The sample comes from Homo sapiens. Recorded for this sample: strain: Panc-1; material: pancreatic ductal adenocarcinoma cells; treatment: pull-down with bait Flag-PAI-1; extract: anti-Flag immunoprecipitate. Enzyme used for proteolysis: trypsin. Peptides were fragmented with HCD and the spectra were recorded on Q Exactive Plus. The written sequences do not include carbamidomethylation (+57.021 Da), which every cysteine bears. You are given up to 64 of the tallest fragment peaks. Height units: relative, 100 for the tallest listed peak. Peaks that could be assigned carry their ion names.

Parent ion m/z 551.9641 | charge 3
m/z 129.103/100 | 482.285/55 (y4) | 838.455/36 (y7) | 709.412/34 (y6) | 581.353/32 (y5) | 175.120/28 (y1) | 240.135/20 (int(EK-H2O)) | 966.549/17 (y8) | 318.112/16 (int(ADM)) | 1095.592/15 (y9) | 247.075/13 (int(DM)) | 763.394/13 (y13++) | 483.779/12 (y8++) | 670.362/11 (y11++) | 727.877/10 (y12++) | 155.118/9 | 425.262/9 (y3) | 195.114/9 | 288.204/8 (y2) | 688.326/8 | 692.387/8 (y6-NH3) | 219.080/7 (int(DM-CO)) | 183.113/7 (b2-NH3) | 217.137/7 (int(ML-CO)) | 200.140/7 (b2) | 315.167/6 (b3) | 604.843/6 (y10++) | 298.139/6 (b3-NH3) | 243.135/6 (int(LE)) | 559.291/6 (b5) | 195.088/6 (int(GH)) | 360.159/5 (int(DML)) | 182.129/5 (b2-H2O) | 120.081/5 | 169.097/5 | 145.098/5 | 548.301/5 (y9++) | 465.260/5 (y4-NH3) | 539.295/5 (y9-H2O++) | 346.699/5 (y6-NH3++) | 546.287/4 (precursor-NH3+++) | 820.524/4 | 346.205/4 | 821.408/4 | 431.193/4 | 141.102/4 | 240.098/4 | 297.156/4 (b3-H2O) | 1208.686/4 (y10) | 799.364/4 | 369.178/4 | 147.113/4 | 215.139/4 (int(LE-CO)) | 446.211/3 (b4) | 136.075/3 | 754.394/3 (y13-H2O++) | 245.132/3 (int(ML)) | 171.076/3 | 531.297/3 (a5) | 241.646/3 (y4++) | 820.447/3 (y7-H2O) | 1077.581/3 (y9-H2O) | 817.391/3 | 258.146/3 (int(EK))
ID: KADMLEKEQVGHIR, near certain, 99%
Modifications: none
Chemical formula: C70H120N22O22S
Matched intensity: 71%
Bond coverage: 13 of 13
Organism: Homo sapiens
Stretches of unproven order: none